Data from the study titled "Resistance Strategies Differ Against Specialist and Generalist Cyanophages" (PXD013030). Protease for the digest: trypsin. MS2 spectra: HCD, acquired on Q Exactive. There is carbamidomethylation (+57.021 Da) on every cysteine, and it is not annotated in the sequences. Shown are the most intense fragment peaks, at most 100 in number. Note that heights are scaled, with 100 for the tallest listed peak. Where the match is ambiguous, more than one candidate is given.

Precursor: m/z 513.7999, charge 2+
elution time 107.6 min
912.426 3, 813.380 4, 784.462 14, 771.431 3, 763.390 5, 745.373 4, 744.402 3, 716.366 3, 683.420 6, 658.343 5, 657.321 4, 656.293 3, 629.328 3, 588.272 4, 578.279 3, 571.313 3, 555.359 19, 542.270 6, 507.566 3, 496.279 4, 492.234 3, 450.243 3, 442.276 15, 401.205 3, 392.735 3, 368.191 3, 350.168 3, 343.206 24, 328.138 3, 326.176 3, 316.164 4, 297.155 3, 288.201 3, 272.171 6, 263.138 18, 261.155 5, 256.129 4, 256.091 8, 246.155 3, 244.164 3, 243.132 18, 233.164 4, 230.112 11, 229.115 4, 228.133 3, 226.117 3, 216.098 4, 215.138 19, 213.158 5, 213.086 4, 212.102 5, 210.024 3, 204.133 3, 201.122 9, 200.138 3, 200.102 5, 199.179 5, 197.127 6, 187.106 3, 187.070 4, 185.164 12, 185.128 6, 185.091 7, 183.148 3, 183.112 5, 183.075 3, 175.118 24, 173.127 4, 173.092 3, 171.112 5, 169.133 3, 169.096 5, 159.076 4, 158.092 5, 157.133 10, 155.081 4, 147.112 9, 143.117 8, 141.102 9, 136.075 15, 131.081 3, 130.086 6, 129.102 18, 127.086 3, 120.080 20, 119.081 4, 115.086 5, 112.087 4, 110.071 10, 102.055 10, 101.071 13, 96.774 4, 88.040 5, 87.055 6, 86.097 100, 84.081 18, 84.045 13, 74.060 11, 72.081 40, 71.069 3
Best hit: LETQLVPAR, 0.99
Modifications: none
Bonds covered: 7 of 8
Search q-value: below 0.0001
Precursor neutral mass: 1025.585 Da
Annotated peaks: 86.097 (imm L/I) | 72.081 (imm V) | 343.206 (y3) | 175.118 (y1) | 215.138 (a2) | 555.359 (y5) | 243.132 (b2) | 442.276 (y4) | 784.462 (y7) | 101.071 (imm Q) | 84.045 (imm E-H2O) | 74.060 (imm T) | 102.055 (imm E) | 683.420 (y6) | 158.092 (y1-NH3) | 112.087 (imm R-NH3) | 392.735 (y7^2) | 246.155 (y2)